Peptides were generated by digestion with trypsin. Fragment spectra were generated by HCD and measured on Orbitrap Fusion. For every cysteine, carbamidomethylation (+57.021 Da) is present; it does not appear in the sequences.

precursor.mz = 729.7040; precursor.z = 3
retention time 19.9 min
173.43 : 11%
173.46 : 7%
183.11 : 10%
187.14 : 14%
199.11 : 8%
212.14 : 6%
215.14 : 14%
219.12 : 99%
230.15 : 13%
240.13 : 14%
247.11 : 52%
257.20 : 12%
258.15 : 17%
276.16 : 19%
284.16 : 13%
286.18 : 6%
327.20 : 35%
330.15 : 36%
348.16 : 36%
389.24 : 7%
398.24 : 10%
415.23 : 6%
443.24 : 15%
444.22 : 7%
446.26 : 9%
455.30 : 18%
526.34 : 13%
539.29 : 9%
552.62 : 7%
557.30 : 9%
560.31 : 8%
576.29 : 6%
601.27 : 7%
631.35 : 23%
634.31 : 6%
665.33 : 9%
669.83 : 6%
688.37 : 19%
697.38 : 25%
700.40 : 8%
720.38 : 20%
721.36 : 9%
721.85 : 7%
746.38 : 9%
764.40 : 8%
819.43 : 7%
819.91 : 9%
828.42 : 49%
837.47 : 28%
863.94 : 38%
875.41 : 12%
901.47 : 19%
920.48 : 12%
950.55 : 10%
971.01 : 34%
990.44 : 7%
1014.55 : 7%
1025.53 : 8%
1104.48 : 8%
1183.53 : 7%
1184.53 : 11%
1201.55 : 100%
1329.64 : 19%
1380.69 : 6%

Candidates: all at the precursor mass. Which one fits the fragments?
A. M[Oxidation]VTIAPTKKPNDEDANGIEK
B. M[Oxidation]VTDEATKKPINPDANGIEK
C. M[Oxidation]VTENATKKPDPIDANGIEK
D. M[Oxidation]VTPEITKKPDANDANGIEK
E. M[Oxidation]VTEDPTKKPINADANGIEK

Option A.

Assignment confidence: 0.99
Assigned peaks:
mz,ion
276.16,y2+
389.24,y3+
446.26,y4+
560.31,y5+
631.35,y6+
746.38,y7+
875.41,y8+
990.44,y9+
1104.48,y10+
1201.55,y11+
601.27,y11++
1329.64,y12+
665.33,y12++
828.42,y15++
863.94,y16++
920.48,y17++
971.01,y18++
247.11,b2+
348.16,b3+
258.15,y2-H2O+
1183.53,y11-H2O+
1184.53,y11-NH3+
819.43,y15-H2O++
819.91,y15-NH3++
183.11,b2-CH4SO+
284.16,b3-CH4SO+
330.15,b3-H2O+
443.24,b4-H2O+
219.12,a2+
187.14,internal TI-CO
199.11,internal PT
212.14,internal TK-H2O
215.14,internal TI
230.15,internal TK
257.20,internal KK
286.18,internal TIA
327.20,internal PTK
398.24,internal APTK
455.30,internal PTKK